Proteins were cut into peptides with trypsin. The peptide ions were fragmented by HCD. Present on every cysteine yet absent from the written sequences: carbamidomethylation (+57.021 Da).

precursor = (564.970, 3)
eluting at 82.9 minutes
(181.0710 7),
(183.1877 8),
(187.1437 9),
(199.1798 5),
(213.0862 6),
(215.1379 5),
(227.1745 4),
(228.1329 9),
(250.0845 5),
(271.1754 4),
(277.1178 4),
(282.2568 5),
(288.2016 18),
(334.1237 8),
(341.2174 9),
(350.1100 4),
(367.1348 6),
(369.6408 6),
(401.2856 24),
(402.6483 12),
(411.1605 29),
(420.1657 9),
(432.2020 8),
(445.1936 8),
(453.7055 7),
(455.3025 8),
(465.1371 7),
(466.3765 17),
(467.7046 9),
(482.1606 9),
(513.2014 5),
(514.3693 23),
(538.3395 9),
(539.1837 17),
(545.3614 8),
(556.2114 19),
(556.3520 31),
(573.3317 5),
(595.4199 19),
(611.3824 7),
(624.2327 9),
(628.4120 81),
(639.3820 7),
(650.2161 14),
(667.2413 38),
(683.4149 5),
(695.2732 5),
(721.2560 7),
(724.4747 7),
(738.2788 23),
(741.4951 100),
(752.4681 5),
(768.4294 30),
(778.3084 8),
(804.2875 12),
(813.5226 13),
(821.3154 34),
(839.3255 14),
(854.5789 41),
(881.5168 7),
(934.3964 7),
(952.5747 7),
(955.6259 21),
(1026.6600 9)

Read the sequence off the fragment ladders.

Neutral mass 1691.888 Da (precursor m/z 564.970, 3+).

Start at 19.018 (water plus a proton) and follow the y series from the C-terminus:
y2 288.2016: +269.1838 = a mass that would fit L/I + R
y3 401.2856: +113.0840 = L/I
y4 514.3693: +113.0837 = L/I
y5 628.4120: +114.0427 = N
y6 741.4951: +113.0831 = L/I
y7 854.5789: +113.0838 = L/I
y8 955.6259: +101.0470 = T
y9 1026.6600: +71.0341 = A
Taking the last y ion from MH+ leaves 666.24 = unidentified residues

From a start of one proton (1.007), the b ions read from the N-terminal end:
b1 181.0710: +180.0637 = H with the terminal +43.01
b(n) 367.1348: +186.0638 = a mass that would fit W, or A + D, or E + G
b(n) 482.1606: +115.0258 = D
b(n) 539.1837: +57.0231 = G
b(n) 667.2413: +128.0576 = Q
b(n) 738.2788: +71.0375 = A
b(n) 839.3255: +101.0467 = T

Result: [+43.0058]-H[186.0638 Da]DGQATLLNLL[269.1838 Da], incomplete where a mass is shown. Mass does not tell L from I, so L stands for either.

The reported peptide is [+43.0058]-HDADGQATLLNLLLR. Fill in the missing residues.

DA accounts for the 186.0638 gap (calc. 186.064).
LR accounts for the 269.1838 gap (calc. 269.185).
Total: 1691.895 Da calculated, 1691.888 Da from the precursor.

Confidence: 0.99
Annotated peaks: 288.2016 y2 | 401.2856 y3 | 514.3693 y4 | 628.4120 y5 | 741.4951 y6 | 854.5789 y7 | 955.6259 y8 | 1026.6600 y9 | 181.0710 b1 | 367.1348 b3 | 482.1606 b4 | 539.1837 b5 | 667.2413 b6 | 334.1237 b6++ | 738.2788 b7 | 369.6408 b7++ | 839.3255 b8 | 420.1657 b8++ | 271.1754 y2-NH3 | 611.3824 y5-NH3 | 724.4747 y6-NH3 | 650.2161 b6-NH3 | 721.2560 b7-NH3 | 821.3154 b8-H2O | 411.1605 b8-H2O++ | 934.3964 b9-H2O | 467.7046 b9-H2O++ | 187.1437 int TL-CO | 199.1798 int LL-CO | 215.1379 int TL | 227.1745 int LL | 228.1329 int LN | 341.2174 int LLN